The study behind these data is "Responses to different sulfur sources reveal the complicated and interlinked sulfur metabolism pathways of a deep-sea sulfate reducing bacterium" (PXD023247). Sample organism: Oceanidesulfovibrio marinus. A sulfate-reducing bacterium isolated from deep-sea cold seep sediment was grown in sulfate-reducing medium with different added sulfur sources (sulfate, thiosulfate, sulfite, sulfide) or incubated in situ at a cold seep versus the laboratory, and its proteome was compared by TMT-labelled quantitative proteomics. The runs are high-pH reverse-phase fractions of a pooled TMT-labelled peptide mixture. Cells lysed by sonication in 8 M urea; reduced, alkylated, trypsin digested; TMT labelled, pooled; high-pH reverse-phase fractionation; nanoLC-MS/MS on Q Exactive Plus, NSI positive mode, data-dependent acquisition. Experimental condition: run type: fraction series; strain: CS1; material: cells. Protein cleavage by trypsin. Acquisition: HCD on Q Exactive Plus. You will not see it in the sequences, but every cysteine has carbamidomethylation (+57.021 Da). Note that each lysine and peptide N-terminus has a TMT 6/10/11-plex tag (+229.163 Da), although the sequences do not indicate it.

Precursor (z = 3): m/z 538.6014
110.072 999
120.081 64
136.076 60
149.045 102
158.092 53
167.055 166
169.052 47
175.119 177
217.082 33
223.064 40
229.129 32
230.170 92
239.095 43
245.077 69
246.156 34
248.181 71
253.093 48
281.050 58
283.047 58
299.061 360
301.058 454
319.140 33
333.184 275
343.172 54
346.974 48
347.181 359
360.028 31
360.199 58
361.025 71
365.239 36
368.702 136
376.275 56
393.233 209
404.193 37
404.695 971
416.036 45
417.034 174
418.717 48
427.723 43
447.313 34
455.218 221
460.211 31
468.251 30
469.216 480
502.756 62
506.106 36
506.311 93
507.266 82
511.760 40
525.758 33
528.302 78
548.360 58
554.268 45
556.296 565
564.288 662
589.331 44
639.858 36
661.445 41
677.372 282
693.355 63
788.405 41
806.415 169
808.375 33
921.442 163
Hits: {"YYHDEIGFNAR": 0.99}
Mods: only the fixed ones
Molecular formula: C71[13C]4H105N18[15N]O21
Calculated monoisotopic mass: 1612.7837 Da
Error: -0.8 ppm
Bond coverage: 10 of 10
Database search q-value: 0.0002
Order not fixed by the main ion series: none
Peaks accounted for:
110.072 999 immonium H
120.081 64 immonium F
136.076 60 immonium Y
149.045 102 unknown
158.092 53 y1-NH3+
167.055 166 unknown
169.052 47 unknown
175.119 177 y1+
217.082 33 internal DE-CO
223.064 40 unknown
229.129 32 y2-NH3+
230.170 92 tag ion
239.095 43 unknown
245.077 69 internal DE
246.156 34 y2+
248.181 71 unknown
253.093 48 internal HD
281.050 58 unknown
283.047 58 unknown
299.061 360 unknown
301.058 454 unknown
319.140 33 internal GFN
333.184 275 unknown
343.172 54 y3-NH3+
346.974 48 unknown
347.181 359 b3++
360.028 31 unknown
360.199 58 y3+
361.025 71 unknown
365.239 36 a1+
368.702 136 unknown
376.275 56 unknown
393.233 209 b1+
404.193 37 unknown
404.695 971 b4++
416.036 45 unknown
417.034 174 unknown
418.717 48 unknown
427.723 43 unknown
447.313 34 unknown
455.218 221 unknown
460.211 31 b5-H2O++
468.251 30 unknown
469.216 480 b5++
502.756 62 unknown
506.106 36 unknown
506.311 93 unknown
507.266 82 y4+
511.760 40 unknown
525.758 33 b6++
528.302 78 a2+
548.360 58 unknown
554.268 45 b7++
556.296 565 b2+
564.288 662 y5+
589.331 44 unknown
639.858 36 unknown
661.445 41 unknown
677.372 282 y6+
693.355 63 b3+
788.405 41 y7-H2O+
806.415 169 y7+
808.375 33 b4+
921.442 163 y8+